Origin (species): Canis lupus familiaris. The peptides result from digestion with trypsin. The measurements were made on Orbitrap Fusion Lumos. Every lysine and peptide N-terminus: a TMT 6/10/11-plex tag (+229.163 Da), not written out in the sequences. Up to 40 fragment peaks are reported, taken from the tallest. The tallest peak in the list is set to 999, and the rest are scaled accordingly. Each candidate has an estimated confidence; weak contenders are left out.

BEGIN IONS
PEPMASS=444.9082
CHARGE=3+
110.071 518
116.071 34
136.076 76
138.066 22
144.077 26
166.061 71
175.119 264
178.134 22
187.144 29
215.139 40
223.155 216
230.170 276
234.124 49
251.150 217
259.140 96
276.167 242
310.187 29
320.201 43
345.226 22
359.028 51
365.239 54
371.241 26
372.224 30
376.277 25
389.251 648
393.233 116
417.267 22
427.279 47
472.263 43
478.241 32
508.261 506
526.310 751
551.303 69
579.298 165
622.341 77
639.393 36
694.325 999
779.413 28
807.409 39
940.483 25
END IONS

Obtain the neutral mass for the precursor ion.
Subtract 1.00728 from the m/z and multiply the result by 3: 1331.703 Da.

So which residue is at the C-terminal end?
Arginine (R).

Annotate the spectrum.
175.12 y1 | 276.17 y2 | 389.25 y3 | 526.31 y4 | 639.39 y5 | 320.20 y5²⁺ | 940.48 y8 | 393.23 b1 | 508.26 b2 | 579.30 b3 | 694.33 b4 | 807.41 b5 | 259.14 y2-NH3 | 371.24 y3-H2O | 372.22 y3-NH3 | 365.24 a1 | 551.30 a3 | 779.41 a5 | 187.14 internal-IT-CO | 215.14 internal-IT | 223.16 internal-IH-CO | 251.15 internal-IH | 110.07 imm H | 136.08 imm Y | 230.17 whole tag

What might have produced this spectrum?
YDADIHITR
P(correct): 99%

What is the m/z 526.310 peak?
The m/z 526.310 peak is y4, meaning the last 4 residues (HITR), charge 1+.

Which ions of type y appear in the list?
y1, y2, y3, y4, y5 and y8.